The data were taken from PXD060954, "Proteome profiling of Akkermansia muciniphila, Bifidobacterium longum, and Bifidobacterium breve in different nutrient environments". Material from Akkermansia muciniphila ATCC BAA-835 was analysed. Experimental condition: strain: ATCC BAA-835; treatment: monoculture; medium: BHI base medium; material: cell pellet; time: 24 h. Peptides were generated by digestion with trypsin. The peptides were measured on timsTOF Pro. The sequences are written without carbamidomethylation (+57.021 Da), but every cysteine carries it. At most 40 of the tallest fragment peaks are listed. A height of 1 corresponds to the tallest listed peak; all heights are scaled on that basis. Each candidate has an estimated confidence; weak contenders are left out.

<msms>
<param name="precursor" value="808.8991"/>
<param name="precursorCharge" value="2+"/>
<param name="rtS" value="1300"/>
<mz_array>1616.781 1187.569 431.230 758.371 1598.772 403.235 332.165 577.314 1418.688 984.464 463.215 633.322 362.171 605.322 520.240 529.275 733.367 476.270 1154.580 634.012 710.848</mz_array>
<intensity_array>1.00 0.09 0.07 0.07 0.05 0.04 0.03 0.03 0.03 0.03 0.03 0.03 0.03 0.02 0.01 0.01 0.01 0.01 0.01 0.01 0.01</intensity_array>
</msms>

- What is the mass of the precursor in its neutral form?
  Neutral mass = 2 × (m/z − 1.00728) = 1615.784 Da.

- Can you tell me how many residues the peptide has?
  The peptide has 14 residues.

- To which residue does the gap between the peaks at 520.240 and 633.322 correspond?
  The residue matching the gap of 113.082 is leucine or isoleucine (L/I), residue mass 113.084.

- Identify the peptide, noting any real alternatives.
  TPYTGIEFMTSELK
Est. probability: 99%
Close rivals: none close

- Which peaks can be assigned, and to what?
  362.171 -> b(3) | 463.215 -> b(4) | 476.270 -> y(4) | 520.240 -> b(5) | 577.314 -> y(5) | 633.322 -> b(6) | 758.371 -> y(13)++ | 984.464 -> y(8) | 1154.580 -> y(10) | 1418.688 -> y(12) | 1616.781 -> precursor

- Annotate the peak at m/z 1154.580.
  Peak m/z 1154.580 -> y(10): the last 10 residues (GIEFMTSELK), charge 1+.

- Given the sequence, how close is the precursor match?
  Error +2.0 ppm vs. calculated m/z 808.8975.